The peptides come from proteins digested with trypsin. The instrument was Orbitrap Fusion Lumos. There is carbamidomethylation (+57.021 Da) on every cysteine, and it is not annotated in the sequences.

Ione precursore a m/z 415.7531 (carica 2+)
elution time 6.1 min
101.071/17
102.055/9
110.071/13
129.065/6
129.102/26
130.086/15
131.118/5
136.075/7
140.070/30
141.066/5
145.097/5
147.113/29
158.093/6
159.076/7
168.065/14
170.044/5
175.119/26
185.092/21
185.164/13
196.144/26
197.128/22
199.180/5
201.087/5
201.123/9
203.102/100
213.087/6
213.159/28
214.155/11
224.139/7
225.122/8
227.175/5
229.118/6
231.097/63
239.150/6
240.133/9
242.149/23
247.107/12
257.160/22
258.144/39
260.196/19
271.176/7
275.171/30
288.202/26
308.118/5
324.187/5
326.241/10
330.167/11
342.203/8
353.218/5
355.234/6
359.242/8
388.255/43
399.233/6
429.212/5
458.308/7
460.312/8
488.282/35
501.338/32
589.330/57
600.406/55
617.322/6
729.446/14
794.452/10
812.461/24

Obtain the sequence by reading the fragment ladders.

Precursor neutral mass is 829.492 Da (m/z 415.7531, charge state 2+).

y series read C-terminus first; origin at water plus a proton (19.018):
y1 147.113: +128.095 = K
y2 275.171: +128.058 = Q
y3 388.255: +113.084 = L/I
y4 501.338: +113.083 = L/I
y5 600.406: +99.068 = V
y6 729.446: +129.040 = E
Step from the last y ion to MH+: 101.05 = T

Start at 1.007 (a proton) and follow the b series from the N-terminus:
b2 231.097: +230.090 = possibly E + T, or M + V
b3 330.167: +99.070 = V

The sequence assigned to this spectrum is TEVLLQK, and its computed mass is 829.491 Da. The masses do not tell L from I, so that choice is not read from the ladders.

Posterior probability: 99%
Fragment assignments: 101.071 immonium Q, 102.055 immonium E, 129.102 y1-H2O, 130.086 y1-NH3, 147.113 y1, 203.102 a2, 213.087 b2-H2O, 231.097 b2, 257.160 y2-H2O, 258.144 y2-NH3, 275.171 y2, 326.241 internal-VLL, 330.167 b3, 342.203 internal-EVL, 355.234 internal-LLQ, 388.255 y3, 501.338 y4, 600.406 y5, 729.446 y6